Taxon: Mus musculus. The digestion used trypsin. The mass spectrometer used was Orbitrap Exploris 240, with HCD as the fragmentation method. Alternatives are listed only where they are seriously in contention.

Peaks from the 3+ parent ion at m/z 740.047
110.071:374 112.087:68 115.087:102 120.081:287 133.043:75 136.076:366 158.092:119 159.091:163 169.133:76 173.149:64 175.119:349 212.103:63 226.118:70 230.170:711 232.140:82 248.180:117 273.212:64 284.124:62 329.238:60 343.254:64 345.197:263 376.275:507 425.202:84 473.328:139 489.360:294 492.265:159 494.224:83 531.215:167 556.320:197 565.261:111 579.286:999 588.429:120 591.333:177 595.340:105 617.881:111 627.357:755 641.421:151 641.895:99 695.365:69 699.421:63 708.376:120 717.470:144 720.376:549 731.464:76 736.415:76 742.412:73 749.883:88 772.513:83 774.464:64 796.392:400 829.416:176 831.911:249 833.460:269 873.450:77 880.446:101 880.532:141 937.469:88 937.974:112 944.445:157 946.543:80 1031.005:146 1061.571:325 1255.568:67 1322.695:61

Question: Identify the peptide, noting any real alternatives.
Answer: (tmt)-DFVEILDGRDSDAPVQGR (confidence 99%)

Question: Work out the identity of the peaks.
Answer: imm R-NH3 112.09, imm F 120.08, y1-NH3 158.09, y1 175.12, whole tag 230.17, y2 232.14, int. DAP 284.12, b1 345.20, b2 492.27, y5 556.32, y11++ 579.29, b3 591.33, y6 627.36, b10++ 695.37, b4 720.38, y14++ 749.88, b12++ 796.39, y8 829.42, b13++ 831.91, b5 833.46, b14++ 880.45, y17++ 937.47, y17++ isotope 937.97, y9 944.45, b6 946.54, b7 1061.57, y12-NH3 1255.57

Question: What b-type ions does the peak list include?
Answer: b1, b2, b3, b4, b5, b6, b7, b10, b12, b13 and b14.

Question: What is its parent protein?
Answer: Cubilin (Cubn, Q9JLB4), residues 1678 to 1695.